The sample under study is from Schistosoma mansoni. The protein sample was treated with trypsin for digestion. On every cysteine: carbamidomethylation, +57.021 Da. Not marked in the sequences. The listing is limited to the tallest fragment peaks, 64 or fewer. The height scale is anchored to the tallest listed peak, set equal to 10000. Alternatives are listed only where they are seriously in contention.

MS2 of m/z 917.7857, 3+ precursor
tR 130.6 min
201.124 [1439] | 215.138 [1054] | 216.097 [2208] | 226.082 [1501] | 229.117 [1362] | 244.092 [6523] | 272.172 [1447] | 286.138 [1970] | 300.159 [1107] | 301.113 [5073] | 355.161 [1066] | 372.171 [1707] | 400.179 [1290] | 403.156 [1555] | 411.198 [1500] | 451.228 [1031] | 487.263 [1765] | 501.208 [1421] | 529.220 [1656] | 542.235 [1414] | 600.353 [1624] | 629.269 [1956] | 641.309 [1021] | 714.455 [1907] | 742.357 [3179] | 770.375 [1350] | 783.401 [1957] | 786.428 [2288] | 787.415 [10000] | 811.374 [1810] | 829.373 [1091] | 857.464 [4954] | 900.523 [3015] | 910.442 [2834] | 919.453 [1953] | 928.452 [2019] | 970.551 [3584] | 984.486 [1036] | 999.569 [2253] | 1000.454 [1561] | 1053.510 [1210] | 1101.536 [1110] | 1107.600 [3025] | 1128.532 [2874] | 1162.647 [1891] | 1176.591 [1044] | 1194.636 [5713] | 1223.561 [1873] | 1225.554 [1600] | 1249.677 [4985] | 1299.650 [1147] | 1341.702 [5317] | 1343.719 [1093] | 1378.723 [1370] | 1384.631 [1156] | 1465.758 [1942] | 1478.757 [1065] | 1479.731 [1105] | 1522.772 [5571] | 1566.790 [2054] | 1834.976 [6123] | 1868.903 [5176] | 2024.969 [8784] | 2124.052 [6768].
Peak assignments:
| m/z | ion |
|---|---|
| 272.172 | y2 +PR |
| 487.263 | y4 +NT |
| 600.353 | y5 +I |
| 786.428 | y6 +W |
| 857.464 | y7 +A |
| 970.551 | y8 +L |
| 1107.600 | y9 +H |
| 1194.636 | y10 +S |
| 1341.702 | y11 +F |
| 1478.757 | y12 +H |
| 783.401 | y13++ +S |
| 1868.903 | y16 +STD |
| 984.486 | y17++ +V |
| 2024.969 | y18 +G |
| 2124.052 | y19 +V |
| 1176.591 | y21++ +EV |
| 244.092 | b2 +NE |
| 301.113 | b3 +G |
| 400.179 | b4 +V |
| 529.220 | b5 +E |
| 226.082 | b2-H2O |
| 1053.510 | b11-H2O |
| 216.097 | a2 |
| 201.124 | internal-VE-CO |
| 229.117 | internal-VE |
| 286.138 | internal-EGV |
Peptide: NEGVEVVGVSTDSHFSHLAWINTPR
Confidence: very strong
Error: -2.2 ppm
Cleavages seen: 19 of 24
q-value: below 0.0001
Neutral mass: 2750.335 Da